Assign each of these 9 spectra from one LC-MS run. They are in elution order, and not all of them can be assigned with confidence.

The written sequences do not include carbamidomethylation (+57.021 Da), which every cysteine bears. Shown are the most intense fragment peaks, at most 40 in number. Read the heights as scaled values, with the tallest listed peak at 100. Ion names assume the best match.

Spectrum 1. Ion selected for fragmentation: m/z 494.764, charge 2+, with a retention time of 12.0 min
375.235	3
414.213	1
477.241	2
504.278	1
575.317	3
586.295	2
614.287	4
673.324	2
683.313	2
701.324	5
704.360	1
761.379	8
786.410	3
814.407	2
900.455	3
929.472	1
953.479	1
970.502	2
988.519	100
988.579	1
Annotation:
  375.235 y(3)
  414.213 b(4)
  504.278 y(4)
  575.317 y(5)
  586.295 a(6)
  614.287 b(6)
  673.324 a(7)
  683.313 b(7)-H2O
  701.324 b(7)
  704.360 y(6)
  761.379 y(7)
  786.410 a(8)
  814.407 b(8)
  900.455 y(8)-NH3
  988.519 precursor
Candidate: ARGEAESIR
Estimated probability: 99%
Calculated mass: 987.5098 Da | Share of listed intensity explained: 95% | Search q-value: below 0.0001 | From protein: Stomatin/prohibitin-related protein (CCNA_02619, A0A0H3CA87) | Order not shown by the fragments: A1-R2

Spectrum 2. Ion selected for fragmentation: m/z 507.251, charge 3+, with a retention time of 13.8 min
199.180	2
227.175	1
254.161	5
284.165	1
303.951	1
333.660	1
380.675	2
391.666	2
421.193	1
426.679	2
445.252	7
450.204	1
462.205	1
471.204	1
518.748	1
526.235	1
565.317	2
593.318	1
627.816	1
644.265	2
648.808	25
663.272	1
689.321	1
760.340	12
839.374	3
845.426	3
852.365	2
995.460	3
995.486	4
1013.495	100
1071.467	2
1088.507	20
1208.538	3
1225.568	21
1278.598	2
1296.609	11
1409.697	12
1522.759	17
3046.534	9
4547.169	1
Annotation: none made
Candidate: no confident match

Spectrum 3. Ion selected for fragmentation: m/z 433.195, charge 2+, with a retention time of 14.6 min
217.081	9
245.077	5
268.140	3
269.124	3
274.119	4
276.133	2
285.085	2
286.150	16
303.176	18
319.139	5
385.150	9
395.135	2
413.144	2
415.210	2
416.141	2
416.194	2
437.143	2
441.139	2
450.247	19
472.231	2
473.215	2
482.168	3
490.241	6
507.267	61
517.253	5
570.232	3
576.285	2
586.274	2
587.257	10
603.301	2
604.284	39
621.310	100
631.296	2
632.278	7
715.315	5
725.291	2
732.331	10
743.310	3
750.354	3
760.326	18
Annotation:
  217.081 a(2)
  245.077 b(2)
  276.133 internal FQ
  286.150 y(2)-NH3
  303.176 y(2)
  319.139 internal NGF
  416.141 b(4)
  450.247 y(3)
  490.241 y(4)-NH3
  507.267 y(4)
  604.284 y(5)-NH3
  621.310 y(5)
  750.354 y(6)
Candidate: DENGFQR
Estimated probability: 99%
Calculated mass: 864.3726 Da | Share of listed intensity explained: 72% | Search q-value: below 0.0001 | From protein: TonB-dependent outer membrane receptor ChvT (chvT, A0A0H3CCA6) | Order not shown by the fragments: Q6-R7

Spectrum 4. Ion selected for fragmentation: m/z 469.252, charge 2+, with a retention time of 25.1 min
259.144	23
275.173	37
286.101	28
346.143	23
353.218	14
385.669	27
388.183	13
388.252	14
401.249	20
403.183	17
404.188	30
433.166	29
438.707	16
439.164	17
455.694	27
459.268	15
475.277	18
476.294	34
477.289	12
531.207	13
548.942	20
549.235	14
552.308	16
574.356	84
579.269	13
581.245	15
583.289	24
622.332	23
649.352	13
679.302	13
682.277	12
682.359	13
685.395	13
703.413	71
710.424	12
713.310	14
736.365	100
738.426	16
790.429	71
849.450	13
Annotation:
  275.173 y(2)
  346.143 b(3)-H2O
  388.252 y(3)
  403.183 internal SEVS
  574.356 y(5)
  685.395 y(6)-H2O
  790.429 y(7)
Candidate: FSEVSLQK
Estimated probability: 98%
Calculated mass: 936.4916 Da | Share of listed intensity explained: 26% | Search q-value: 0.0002 | From protein: DUF2336 domain-containing protein (CCNA_02408, A0A0H3CC06) | Order not shown by the fragments: S2-E3, V4-S5, Q7-K8

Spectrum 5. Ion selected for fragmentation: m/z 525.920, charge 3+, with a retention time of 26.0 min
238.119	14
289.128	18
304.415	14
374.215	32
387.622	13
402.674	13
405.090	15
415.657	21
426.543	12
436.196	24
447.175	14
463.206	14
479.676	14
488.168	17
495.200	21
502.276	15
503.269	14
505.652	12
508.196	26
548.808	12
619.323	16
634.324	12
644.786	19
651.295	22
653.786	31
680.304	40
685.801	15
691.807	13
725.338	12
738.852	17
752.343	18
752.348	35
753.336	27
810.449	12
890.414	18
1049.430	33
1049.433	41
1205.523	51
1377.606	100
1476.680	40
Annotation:
  436.196 y(7)-H2O^2
  644.786 y(11)-H2O^2
  651.295 y(5)
  653.786 y(11)^2
  680.304 y(12)-H2O^2
  752.343 y(6)
  1049.433 y(8)
  1205.523 y(10)
  1377.606 y(12)
  1476.680 y(13)
Candidate: VVATGVCHTDMVMR
Estimated probability: 99%
Calculated mass: 1574.7367 Da | Share of listed intensity explained: 43% | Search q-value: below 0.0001 | From protein: Aryl-alcohol dehydrogenase (CCNA_02479, A0A0H3C967) | Order not shown by the fragments: G5-V6, C7-H8, D10-R14

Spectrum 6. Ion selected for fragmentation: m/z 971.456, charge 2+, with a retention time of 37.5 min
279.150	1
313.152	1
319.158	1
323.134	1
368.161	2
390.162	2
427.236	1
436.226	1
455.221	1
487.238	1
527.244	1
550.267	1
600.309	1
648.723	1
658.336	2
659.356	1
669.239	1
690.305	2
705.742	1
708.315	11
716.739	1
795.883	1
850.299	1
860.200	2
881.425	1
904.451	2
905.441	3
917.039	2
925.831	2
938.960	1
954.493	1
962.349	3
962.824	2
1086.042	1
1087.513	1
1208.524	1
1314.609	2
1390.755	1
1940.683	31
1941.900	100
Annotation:
  455.221 b(8)^2
  795.883 y(14)^2
  904.451 y(8)
  1314.609 y(12)
Candidate: FGFYLGSHEPVPYEGDK
Estimated probability: 90%
Calculated mass: 1940.8945 Da | Share of listed intensity explained: 3% | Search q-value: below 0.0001 | From protein: Glutamate--cysteine ligase (CCNA_03527, A0A0H3CDJ0) | Order not shown by the fragments: F1-F3, Y4-L5, G6-H8, P10-K17

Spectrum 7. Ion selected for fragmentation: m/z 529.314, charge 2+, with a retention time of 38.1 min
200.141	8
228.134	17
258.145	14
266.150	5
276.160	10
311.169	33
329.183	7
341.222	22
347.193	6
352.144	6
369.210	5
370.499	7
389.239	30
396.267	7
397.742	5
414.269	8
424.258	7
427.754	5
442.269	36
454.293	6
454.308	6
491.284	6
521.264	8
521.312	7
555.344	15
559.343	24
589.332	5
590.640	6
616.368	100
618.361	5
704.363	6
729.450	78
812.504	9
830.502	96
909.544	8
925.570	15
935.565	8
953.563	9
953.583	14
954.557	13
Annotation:
  200.141 a(2)
  228.134 b(2)
  258.145 y(2)-H2O
  276.160 y(2)
  311.169 b(3)-H2O
  329.183 b(3)
  341.222 internal LGGL
  389.239 y(3)
  414.269 a(4)
  424.258 b(4)-H2O
  442.269 b(4)
  559.343 y(5)
  616.368 y(6)
  729.450 y(7)
  830.502 y(8)
  925.570 y(9)-H2O
Candidate: NLTLGGLIEK
Estimated probability: 99%
Calculated mass: 1056.6179 Da | Share of listed intensity explained: 74% | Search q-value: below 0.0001 | From protein: Chitooligosaccharide deacetylase (CCNA_01180, A0A0H3C7H9) | Order not shown by the fragments: N1-L2, G6-L7, E9-K10

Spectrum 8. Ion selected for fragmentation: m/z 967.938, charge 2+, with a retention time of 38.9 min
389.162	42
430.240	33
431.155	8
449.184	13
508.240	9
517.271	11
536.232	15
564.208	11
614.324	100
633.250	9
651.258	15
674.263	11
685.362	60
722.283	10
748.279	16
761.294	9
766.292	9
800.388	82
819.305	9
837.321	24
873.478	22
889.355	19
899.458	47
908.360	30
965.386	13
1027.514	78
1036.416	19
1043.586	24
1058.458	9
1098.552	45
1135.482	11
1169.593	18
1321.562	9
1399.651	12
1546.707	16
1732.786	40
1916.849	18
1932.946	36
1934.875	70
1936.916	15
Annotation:
  389.162 b(3)
  430.240 y(4)
  449.184 internal WFD
  508.240 a(4)
  517.271 y(5)
  536.232 b(4)
  564.208 internal WFDD
  614.324 y(6)
  633.250 b(5)-H2O
  651.258 b(5)
  685.362 y(7)
  748.279 b(6)-H2O
  766.292 b(6)
  800.388 y(8)
  819.305 b(7)-H2O
  837.321 b(7)
  899.458 y(9)
  908.360 b(8)
  965.386 b(9)
  1027.514 y(11)
  1036.416 b(10)
  1098.552 y(12)
  1135.482 b(11)
  1169.593 y(13)
  1399.651 y(15)
  1546.707 y(16)
  1732.786 y(17)
  1934.875 precursor
Candidate: AMWFDDAAGAVDAPSPSAR
Estimated probability: 99%
Calculated mass: 1933.8629 Da | Share of listed intensity explained: 82% | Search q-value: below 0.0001 | From protein: NADH-quinone oxidoreductase subunit N (nuoN, A0A0H3CAW8) | Order not shown by the fragments: A1-M2, P16-R19

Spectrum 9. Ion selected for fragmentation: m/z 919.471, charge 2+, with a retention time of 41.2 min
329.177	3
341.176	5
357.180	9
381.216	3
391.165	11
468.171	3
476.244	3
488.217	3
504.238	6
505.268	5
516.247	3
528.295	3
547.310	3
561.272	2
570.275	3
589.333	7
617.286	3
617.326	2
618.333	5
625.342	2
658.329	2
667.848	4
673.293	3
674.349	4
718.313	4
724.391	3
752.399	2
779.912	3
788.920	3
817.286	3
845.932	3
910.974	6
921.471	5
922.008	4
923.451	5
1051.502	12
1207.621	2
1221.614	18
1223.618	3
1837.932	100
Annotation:
  391.165 b(3)
  504.238 b(4)
  589.333 a(5)
  617.326 b(5)
  667.848 y(11)^2
  674.349 b(6)
  724.391 y(12)^2
  779.912 y(13)-H2O^2
  788.920 y(13)^2
  845.932 y(14)^2
  1051.502 y(8)
  1221.614 y(10)
  1837.932 precursor
Candidate: FNELLGLEEDDFLRK
Estimated probability: 99%
Calculated mass: 1836.9258 Da | Share of listed intensity explained: 64% | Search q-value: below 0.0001 | From protein: Tryptophan halogenase superfamily protein (CCNA_01831, A0A0H3C7I5) | Order not shown by the fragments: E8-K15

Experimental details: Taxon: Caulobacter vibrioides NA1000. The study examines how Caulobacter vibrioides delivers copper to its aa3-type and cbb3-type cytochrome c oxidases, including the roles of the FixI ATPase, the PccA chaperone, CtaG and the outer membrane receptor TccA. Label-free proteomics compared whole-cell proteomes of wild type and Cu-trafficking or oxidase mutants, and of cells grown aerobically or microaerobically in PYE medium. The sample: strain: NA1000; material: whole cells. Proteins were digested with trypsin. Instrument: timsTOF Pro.